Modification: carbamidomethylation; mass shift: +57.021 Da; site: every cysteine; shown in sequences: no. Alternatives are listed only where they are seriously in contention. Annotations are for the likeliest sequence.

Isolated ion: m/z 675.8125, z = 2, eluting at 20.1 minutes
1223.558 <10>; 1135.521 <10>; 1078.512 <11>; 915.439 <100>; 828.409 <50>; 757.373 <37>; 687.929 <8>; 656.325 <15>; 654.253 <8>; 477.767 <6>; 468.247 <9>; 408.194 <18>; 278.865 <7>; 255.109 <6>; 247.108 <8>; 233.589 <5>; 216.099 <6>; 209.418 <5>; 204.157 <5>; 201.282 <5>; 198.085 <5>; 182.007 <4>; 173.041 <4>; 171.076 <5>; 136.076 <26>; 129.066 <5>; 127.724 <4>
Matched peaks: 915.439: y9 | 828.409: y8 | 757.373: y7 | 136.076: imm. Y | 656.325: y6 | 1078.512: y10 | 1135.521: y11 | 468.247: y4 | 255.109: b4-H2O | 216.099: b3 | 129.066: b2 | 198.085: b3-H2O
Assignment: GASGYSATSTSSFK 99%
PTMs: none | Monoisotopic mass: 1349.6099 Da | Bond coverage: 8 of 13 | Organism: Homo sapiens | Order not shown by the fragments: G1-A2, S9-T10, S11-K14

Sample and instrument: Sample: Homo sapiens. Note that fragmentation was by HCD.